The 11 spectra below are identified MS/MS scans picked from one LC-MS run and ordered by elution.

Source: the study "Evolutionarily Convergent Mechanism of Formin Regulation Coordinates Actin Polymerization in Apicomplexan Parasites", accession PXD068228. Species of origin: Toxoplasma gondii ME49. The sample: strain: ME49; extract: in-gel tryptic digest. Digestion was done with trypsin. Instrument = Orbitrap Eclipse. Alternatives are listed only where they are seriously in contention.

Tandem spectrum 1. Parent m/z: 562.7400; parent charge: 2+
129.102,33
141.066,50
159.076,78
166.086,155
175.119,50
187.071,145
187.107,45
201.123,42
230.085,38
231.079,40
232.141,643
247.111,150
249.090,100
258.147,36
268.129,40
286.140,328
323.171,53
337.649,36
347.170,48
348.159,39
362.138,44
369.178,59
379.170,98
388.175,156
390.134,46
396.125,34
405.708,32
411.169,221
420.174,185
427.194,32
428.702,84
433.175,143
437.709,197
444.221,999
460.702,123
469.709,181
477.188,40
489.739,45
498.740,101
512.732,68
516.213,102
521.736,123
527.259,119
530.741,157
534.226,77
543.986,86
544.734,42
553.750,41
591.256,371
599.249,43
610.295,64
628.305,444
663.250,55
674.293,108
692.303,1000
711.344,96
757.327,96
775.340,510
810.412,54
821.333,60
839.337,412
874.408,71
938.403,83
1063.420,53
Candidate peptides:
1. ADVM[Oxidation]TM[Oxidation]PDGR | 99%
Calculated monoisotopic mass: 1123.4638 Da | From protein: RNA recognition motif-containing protein (TGME49_262620, A0A125YHM2) | Precursor neutral mass: 1123.465 Da
Fragment matches: a2 at 159.076, y1 at 175.119, b2 at 187.071, internal M[Oxidation]T-H2O at 231.079, y2 at 232.141, internal VM[Oxidation] at 247.111, internal M[Oxidation]T at 249.090, a3 at 258.147, b3-H2O at 268.129, b3 at 286.140, y6-H2O^2 at 337.649, y3 at 347.170, internal VM[Oxidation]T at 348.159, internal DVM[Oxidation] at 362.138, b4-CH4SO at 369.178, y7-CH4SO^2 at 388.175, internal M[Oxidation]TM[Oxidation] at 396.125, y7-H2O^2 at 411.169, y7^2 at 420.174, y4-NH3 at 427.194, b4 at 433.175, y8-CH4SO^2 at 437.709, y4 at 444.221, y8-H2O^2 at 460.702, y8^2 at 469.709, b5-H2O at 516.213, y5-CH4SO at 527.259, p-CH4SO^2 at 530.741, b5 at 534.226, y5 at 591.256, y6-CH4SO at 628.305, b6-H2O at 663.250, y6-H2O at 674.293, y6 at 692.303, y7-CH4SO at 775.340, y7-H2O at 821.333, y7 at 839.337, y8-CH4SO at 874.408, y8 at 938.403

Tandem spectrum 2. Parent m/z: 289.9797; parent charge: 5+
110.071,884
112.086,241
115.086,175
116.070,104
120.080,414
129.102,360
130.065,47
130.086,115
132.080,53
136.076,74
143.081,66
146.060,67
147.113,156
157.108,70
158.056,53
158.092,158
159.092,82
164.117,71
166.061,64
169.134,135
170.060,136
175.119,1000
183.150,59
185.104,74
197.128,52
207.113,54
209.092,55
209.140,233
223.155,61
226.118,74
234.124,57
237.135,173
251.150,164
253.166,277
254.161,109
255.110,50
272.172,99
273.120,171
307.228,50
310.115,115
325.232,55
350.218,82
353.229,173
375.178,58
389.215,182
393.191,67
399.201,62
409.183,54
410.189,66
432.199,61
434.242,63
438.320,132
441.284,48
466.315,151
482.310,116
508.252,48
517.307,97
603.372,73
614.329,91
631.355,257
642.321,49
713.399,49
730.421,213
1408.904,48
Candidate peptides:
1. IRPVLHVNKVDR | 99%
Calculated monoisotopic mass: 1444.8627 Da | From protein: Translation elongation factor 2 family protein, putative (TGME49_205470, S8F5K7) | Precursor neutral mass: 1444.862 Da
Fragment matches: imm H at 110.071, imm R-NH3 at 112.086, y1-H2O at 157.108, y1-NH3 at 158.092, internal PV-CO at 169.134, y1 at 175.119, internal PV at 197.128, internal HV-CO at 209.140, internal LH-CO at 223.155, internal HV at 237.135, internal LH at 251.150, b2-NH3 at 253.166, internal RP at 254.161, y2-NH3 at 273.120, b3-NH3 at 350.218, b9^3 at 353.229, y3 at 389.215, y7^2 at 434.242, a4 at 438.320, internal VNKV at 441.284, b4 at 466.315, y4 at 517.307, y5-NH3 at 614.329, y5 at 631.355, y6-NH3 at 713.399, y6 at 730.421

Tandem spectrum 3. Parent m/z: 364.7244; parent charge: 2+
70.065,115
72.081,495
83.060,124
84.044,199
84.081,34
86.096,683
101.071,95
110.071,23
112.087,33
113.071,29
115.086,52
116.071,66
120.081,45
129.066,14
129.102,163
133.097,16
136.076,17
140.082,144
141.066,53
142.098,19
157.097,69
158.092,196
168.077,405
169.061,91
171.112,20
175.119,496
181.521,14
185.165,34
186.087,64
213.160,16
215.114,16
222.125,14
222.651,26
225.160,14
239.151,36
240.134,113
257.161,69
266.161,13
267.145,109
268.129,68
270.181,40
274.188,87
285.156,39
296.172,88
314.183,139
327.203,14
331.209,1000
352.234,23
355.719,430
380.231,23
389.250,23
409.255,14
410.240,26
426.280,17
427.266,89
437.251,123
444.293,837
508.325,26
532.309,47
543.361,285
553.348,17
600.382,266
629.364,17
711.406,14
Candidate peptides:
1. QGVLGVR | 99%
Calculated monoisotopic mass: 727.4341 Da | From protein: 40S ribosomal protein S3 (RPS3, S8EZS1) | Precursor neutral mass: 727.434 Da
Fragment matches: imm V at 72.081, imm Q-NH3 at 84.044, imm L/I at 86.096, a1 at 101.071, imm R-NH3 at 112.087, internal GV-CO at 129.102, internal GV at 157.097, a2 at 158.092, b2-H2O at 168.077, b2-NH3 at 169.061, internal LG at 171.112, y1 at 175.119, internal VL-CO at 185.165, b2 at 186.087, internal VL at 213.160, y4^2 at 222.651, a3 at 257.161, b3-H2O at 267.145, b3-NH3 at 268.129, internal GVL at 270.181, y2 at 274.188, b3 at 285.156, y3-NH3 at 314.183, internal GVLG at 327.203, y3 at 331.209, p-H2O^2 at 355.719, b4-H2O at 380.231, y4-H2O at 426.280, y4-NH3 at 427.266, b5-H2O at 437.251, y4 at 444.293, y5 at 543.361, y6 at 600.382

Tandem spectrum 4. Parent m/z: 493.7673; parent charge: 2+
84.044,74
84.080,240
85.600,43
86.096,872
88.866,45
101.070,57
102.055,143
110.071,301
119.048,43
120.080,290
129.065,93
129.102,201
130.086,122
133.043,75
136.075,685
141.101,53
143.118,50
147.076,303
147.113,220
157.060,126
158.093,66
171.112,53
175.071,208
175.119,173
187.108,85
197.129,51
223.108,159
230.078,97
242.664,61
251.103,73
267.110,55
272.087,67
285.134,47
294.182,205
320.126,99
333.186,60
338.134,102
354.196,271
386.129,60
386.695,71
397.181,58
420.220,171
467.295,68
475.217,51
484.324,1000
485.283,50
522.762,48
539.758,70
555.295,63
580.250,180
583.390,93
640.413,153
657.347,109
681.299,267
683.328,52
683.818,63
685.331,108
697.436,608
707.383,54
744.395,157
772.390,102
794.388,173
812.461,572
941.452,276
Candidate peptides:
1. SSDGGVPVLR | 99%
Calculated monoisotopic mass: 985.5193 Da | From protein: Chorein N-terminal domain-containing protein (TGME49_291180, S8F0C5) | Precursor neutral mass: 985.520 Da
Fragment matches: imm L/I at 86.096, a2 at 147.076, b2-H2O at 157.060, y1-NH3 at 158.093, b2 at 175.071, y1 at 175.119, internal VP at 197.129, internal DGG at 230.078, b3-H2O at 272.087, b5-H2O at 386.129, y4-NH3 at 467.295, y4 at 484.324, y5 at 583.390, y6 at 640.413, y7 at 697.436, y8 at 812.461
Another precursor seems to contribute: LGTEHFITC[Carbamidomethyl]STGR, 3+, precursor 493.57. Ions: b2 at 171.112, y3 at 333.186, y4 at 420.220, y5 at 580.250, y6 at 681.299, b6 at 685.331, y8 at 941.452

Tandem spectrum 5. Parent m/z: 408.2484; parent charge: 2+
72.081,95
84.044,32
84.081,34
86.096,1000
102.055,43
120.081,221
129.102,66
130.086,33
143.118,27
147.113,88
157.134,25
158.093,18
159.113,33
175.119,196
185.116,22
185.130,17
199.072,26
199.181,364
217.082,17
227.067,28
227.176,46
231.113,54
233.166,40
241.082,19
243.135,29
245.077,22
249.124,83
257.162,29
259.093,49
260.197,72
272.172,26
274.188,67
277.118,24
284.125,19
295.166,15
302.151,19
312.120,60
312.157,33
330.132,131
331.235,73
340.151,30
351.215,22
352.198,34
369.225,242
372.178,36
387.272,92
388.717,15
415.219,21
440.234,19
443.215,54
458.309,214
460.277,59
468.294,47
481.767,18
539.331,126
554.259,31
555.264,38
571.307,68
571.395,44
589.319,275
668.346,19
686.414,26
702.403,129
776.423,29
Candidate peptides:
1. LIEEALK | 99%
Calculated monoisotopic mass: 814.4800 Da | From protein: FUSE-binding protein 2 / KH-type splicing regulatory protein (FUBP2, A0A125YI48) | Precursor neutral mass: 814.482 Da
Fragment matches: imm E-H2O at 84.044, imm K-NH3 at 84.081, imm L/I at 86.096, imm E at 102.055, y1-H2O at 129.102, y1-NH3 at 130.086, y1 at 147.113, internal AL-CO at 157.134, internal AL at 185.130, a2 at 199.181, b2 at 227.176, internal EE-H2O at 241.082, internal IE at 243.135, internal EE at 259.093, y2 at 260.197, y5^2 at 295.166, internal EEA-H2O at 312.120, internal EEA at 330.132, y3 at 331.235, internal IEE at 372.178, internal IEEA at 443.215, y4 at 460.277, y5-H2O at 571.307, y5 at 589.319, y6 at 702.403

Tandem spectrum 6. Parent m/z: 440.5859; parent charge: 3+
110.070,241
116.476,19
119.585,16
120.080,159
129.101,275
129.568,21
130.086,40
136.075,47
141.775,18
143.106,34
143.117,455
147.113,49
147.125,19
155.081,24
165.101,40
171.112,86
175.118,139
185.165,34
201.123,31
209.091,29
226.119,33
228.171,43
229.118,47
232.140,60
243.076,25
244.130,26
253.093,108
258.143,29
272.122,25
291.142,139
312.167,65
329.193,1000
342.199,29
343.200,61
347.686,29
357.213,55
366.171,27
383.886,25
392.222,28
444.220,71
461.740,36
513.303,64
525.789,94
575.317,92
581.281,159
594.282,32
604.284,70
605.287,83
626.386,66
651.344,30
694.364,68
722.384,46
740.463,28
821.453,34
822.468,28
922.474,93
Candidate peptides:
1. GLVKDILHDPGR | 99%
Calculated monoisotopic mass: 1318.7357 Da | From protein: Ribosomal protein RPL8 (RPL8, A0A125YV57) | Precursor neutral mass: 1318.736 Da
Fragment matches: imm H at 110.070, a2 at 143.117, internal PG at 155.081, y3^2 at 165.101, b2 at 171.112, y1 at 175.118, internal DI-CO at 201.123, internal VK at 228.171, internal DI at 229.118, y2 at 232.140, internal KD at 244.130, internal HD at 253.093, y5^2 at 291.142, y3-NH3 at 312.167, y3 at 329.193, internal VKD at 343.200, y6^2 at 347.686, internal KDI at 357.213, y10^3 at 383.886, y4 at 444.220, y8^2 at 461.740, b5 at 513.303, y9^2 at 525.789, y10^2 at 575.317, y5 at 581.281, b6 at 626.386, y6 at 694.364, y8 at 922.474

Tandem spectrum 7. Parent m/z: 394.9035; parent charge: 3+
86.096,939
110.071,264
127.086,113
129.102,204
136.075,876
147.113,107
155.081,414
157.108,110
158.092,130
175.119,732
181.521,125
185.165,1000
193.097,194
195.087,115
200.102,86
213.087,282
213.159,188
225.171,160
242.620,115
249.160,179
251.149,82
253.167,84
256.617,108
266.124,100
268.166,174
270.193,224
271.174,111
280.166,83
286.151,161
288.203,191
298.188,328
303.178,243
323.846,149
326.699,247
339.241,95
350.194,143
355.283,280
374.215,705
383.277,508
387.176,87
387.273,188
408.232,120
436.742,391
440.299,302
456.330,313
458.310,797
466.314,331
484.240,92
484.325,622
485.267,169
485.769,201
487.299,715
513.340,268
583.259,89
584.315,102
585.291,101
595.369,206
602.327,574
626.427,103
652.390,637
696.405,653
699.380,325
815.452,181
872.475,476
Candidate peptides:
1. RLLTPDLAQR | 99%
Calculated monoisotopic mass: 1181.6881 Da | From protein: AGC kinase (TGME49_226030, A0A125YVN4) | Precursor neutral mass: 1181.689 Da
Fragment matches: imm L/I at 86.096, b2-NH3^2 at 127.086, y1-H2O at 157.108, y1-NH3 at 158.092, y1 at 175.119, internal AQ at 200.102, internal PD at 213.087, b2-NH3 at 253.167, b2 at 270.193, y2-NH3 at 286.151, y2 at 303.178, y6^2 at 350.194, a3 at 355.283, y3 at 374.215, b3 at 383.277, a4 at 456.330, b4-H2O at 466.314, b4 at 484.325, y4 at 487.299, y5-H2O at 584.315, y5 at 602.327, b6 at 696.405, y6 at 699.380

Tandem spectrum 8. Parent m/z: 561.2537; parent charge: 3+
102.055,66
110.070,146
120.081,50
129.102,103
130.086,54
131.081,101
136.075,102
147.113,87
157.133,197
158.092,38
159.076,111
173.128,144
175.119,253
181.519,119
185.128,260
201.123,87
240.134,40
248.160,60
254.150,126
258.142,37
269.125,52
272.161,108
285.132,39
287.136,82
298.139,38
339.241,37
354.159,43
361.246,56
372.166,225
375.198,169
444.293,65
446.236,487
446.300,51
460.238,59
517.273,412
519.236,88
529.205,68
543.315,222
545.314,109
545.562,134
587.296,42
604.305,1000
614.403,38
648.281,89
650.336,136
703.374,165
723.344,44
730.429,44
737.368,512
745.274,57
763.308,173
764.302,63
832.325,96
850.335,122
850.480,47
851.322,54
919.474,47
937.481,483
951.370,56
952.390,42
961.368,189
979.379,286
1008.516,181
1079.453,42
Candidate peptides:
1. AYHFEDSEVSAAAER | 99%
Calculated monoisotopic mass: 1680.7380 Da | From protein: Bacterial alpha-2-macroglobulin MG10 domain-containing protein (TGME49_288000, S8EWM8) | Precursor neutral mass: 1680.739 Da
Fragment matches: imm E at 102.055, imm H at 110.070, imm F at 120.081, internal SA-CO at 131.081, imm Y at 136.075, y1-NH3 at 158.092, internal SA at 159.076, y1 at 175.119, y2-NH3 at 287.136, b3-H2O at 354.159, b3 at 372.166, y3 at 375.198, y4 at 446.236, y5 at 517.273, b4 at 519.236, internal HFED at 529.205, y6 at 604.305, b5 at 648.281, y7 at 703.374, b6 at 763.308, b7-H2O at 832.325, b7 at 850.335, b8-H2O at 961.368, b8 at 979.379

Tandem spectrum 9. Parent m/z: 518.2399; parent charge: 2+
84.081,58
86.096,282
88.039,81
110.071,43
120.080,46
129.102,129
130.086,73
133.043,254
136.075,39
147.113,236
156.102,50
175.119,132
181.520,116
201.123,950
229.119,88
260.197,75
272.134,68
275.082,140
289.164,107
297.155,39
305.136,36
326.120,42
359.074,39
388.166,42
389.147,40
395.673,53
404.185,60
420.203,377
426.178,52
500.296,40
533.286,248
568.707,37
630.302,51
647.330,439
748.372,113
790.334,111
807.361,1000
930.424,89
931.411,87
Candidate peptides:
1. DIC[Carbamidomethyl]NIMNR | 99%
Calculated monoisotopic mass: 1034.4637 Da | From protein: Eukaryotic initiation factor-2 beta, putative (TGME49_235540, A0A125YH36) | Precursor neutral mass: 1034.465 Da
Fragment matches: imm L/I at 86.096, a1 at 88.039, imm C(cam) at 133.043, y1 at 175.119, a2 at 201.123, b2 at 229.119, y2-NH3 at 272.134, internal C[Carbamidomethyl]N at 275.082, y2 at 289.164, internal IC[Carbamidomethyl]N at 388.166, b3 at 389.147, y6-NH3^2 at 395.673, y6^2 at 404.185, y3 at 420.203, y4 at 533.286, y5-NH3 at 630.302, y5 at 647.330, y6-NH3 at 790.334, y6 at 807.361

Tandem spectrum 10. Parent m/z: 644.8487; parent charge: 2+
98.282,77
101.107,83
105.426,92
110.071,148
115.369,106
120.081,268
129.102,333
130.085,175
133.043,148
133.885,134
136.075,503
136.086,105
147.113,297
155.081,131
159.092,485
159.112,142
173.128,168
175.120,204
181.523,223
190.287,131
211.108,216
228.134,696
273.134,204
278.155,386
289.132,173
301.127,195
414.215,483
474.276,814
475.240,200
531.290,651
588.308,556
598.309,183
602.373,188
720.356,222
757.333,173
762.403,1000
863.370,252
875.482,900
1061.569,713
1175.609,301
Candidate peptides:
1. INWLC[Carbamidomethyl]KPVMK | 99%
Calculated monoisotopic mass: 1287.6832 Da | From protein: Ribosomal protein L15 (RPL15, A0A125YX57) | Precursor neutral mass: 1287.683 Da
Fragment matches: imm K at 101.107, y1-H2O at 129.102, y1-NH3 at 130.085, imm C(cam) at 133.043, y1 at 147.113, imm W at 159.092, b2-NH3 at 211.108, b2 at 228.134, y2 at 278.155, internal C[Carbamidomethyl]K at 289.132, b3 at 414.215, y4 at 474.276, y8^2 at 531.290, y9^2 at 588.308, y5 at 602.373, y6 at 762.403, y7 at 875.482, y8 at 1061.569, y9 at 1175.609

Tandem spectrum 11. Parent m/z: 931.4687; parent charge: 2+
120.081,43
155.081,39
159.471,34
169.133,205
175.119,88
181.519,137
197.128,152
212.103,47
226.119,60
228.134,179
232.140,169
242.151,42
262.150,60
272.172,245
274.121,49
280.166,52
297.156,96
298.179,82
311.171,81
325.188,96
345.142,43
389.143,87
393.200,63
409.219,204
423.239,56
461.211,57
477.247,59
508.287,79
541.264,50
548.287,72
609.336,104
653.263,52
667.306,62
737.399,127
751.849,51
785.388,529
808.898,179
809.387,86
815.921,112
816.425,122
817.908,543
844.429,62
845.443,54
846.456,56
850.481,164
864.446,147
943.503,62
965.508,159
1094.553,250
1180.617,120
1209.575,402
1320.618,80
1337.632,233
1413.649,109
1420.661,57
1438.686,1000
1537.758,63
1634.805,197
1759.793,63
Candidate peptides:
1. LNPVTQDEDLQTVFSR | 99%
Calculated monoisotopic mass: 1860.9218 Da | From protein: Peptidyl-prolyl cis-trans isomerase (TGME49_227850, S8GFQ1) | Precursor neutral mass: 1860.923 Da
Fragment matches: imm F at 120.081, internal PV-CO at 169.133, y1 at 175.119, internal PV at 197.128, internal NP at 212.103, b2 at 228.134, internal LQ at 242.151, y2 at 262.150, internal PVT-H2O at 280.166, internal PVT at 298.179, internal NPV at 311.171, b3 at 325.188, internal TQD at 345.142, y3 at 409.219, y4 at 508.287, internal PVTQD at 541.264, y5 at 609.336, y6 at 737.399, y14-H2O^2 at 808.898, y14-NH3^2 at 809.387, y14^2 at 817.908, y7 at 850.481, y8 at 965.508, y9 at 1094.553, y10 at 1209.575, y11-NH3 at 1320.618, y11 at 1337.632, y12-H2O at 1420.661, y12 at 1438.686, y13 at 1537.758, y14 at 1634.805